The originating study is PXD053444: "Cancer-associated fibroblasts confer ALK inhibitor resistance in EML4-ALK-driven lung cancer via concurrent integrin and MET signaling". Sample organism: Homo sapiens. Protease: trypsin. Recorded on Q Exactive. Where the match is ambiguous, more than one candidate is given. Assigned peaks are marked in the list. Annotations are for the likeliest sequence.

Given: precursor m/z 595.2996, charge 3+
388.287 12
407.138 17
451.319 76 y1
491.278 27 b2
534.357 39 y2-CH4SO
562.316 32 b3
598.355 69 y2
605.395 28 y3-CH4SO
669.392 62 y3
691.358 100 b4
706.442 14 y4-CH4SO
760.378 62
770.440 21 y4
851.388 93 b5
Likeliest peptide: (tmtpro)-ADAEC(cam)YTAM(ox)K(tmtpro) (very strong, 99%)
Formula: C63[13C]14H124N14[15N]4O25S2 | Calculated mass: 1782.8778 Da | Matched intensity: 86% | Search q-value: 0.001